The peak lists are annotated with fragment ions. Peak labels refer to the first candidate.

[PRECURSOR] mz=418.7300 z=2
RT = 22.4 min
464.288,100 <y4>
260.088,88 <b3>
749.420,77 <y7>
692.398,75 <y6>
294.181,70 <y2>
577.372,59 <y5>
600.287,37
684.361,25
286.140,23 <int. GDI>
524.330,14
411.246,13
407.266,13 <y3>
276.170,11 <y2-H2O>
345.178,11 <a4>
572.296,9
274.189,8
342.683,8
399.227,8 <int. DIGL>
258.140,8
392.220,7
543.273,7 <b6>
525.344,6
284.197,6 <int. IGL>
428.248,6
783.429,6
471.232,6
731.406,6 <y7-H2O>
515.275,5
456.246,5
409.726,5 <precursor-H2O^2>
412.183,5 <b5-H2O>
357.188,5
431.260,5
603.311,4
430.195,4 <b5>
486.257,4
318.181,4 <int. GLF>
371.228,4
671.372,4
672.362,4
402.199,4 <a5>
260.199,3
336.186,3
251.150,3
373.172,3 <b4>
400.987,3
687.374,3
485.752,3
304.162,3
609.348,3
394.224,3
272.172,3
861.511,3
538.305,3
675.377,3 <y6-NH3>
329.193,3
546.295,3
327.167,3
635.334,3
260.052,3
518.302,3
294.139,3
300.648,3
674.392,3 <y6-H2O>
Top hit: SGDIGLFK, probability 99%
Chemical formula: C38H61N9O12 | Intensity explained: 70% | Protein: Alanine--tRNA ligase (alaS, Q1D084) | Residues: 694-701 | Taxon: Myxococcus xanthus | Neutral mass: 835.445 Da | Order not fixed by the main ion series: F7-K8
Further peaks fit a co-eluting peptide: AREWGVDAVC[+57.0215]LHVR/4 at m/z 417.72, with 274.189 (y2), 357.188 (b3), 411.246 (y3), 524.330 (y4), 600.287 (b5), 684.361 (y5), 783.429 (y6)

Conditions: The sample was taken from Myxococcus xanthus DK 1622. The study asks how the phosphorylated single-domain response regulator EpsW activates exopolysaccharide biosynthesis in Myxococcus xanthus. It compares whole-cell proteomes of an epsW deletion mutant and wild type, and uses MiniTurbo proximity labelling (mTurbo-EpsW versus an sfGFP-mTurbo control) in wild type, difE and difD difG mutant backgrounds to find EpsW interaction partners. Conditions of this sample: strain: DK1622 background; material: cells. Proteins were digested with trypsin. Fragmentation: HCD; instrument: Orbitrap Exploris 480.